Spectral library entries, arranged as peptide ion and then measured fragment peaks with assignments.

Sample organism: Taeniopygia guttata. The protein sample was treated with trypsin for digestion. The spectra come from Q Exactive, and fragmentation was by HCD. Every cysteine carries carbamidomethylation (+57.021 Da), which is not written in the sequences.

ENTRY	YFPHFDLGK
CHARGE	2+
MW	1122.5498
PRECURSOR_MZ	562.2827
MZ;Int.;assignment
84.045;6.0;
84.081;28.1;Imm-K-NH3
86.097;40.1;Imm-L/I
87.056;2.4;
91.055;2.1;
100.076;3.8;
101.071;4.5;
101.108;2.4;Imm-K
102.055;2.8;
107.050;2.3;
110.072;19.1;Imm-H
119.049;2.8;
119.081;3.5;
120.081;66.6;Imm-F
128.070;2.4;
129.066;3.7;
129.102;27.0;y1-H2O
130.086;14.1;y1-NH3
136.076;100.0;Imm-Y
136.085;1.6;
147.044;13.3;
147.113;23.2;y1
152.070;3.4;
162.054;3.4;
166.061;12.8;
171.112;2.2;int. LG
175.119;4.3;
185.164;2.7;
186.124;6.3;y2-H2O
187.108;2.7;y2-NH3
193.097;2.5;
204.134;23.3;y2
207.124;12.5;int. PH-CO
228.134;2.3;
233.102;2.2;
233.127;1.7;
235.119;49.0;int. PH
237.123;30.9;
258.144;2.5;
265.118;6.1;
283.144;76.9;a2
285.133;4.1;int. HF
311.141;6.1;b2
317.218;29.1;y3
358.689;11.4;y6^2
382.193;5.5;
400.162;8.8;int. HFD
407.216;16.4;y7^2
428.156;2.8;
432.245;9.5;y4
479.203;2.5;
497.214;22.4;int. PHFD
513.251;4.1;
579.314;29.1;y5
582.301;5.9;
610.300;10.1;int. PHFDL
615.288;2.6;
639.321;2.5;
667.317;5.7;int. PHFDLG
685.326;3.3;
712.340;2.6;
716.374;18.0;y6
795.415;4.5;y7-H2O
813.424;41.5;y7
Match probability: 99%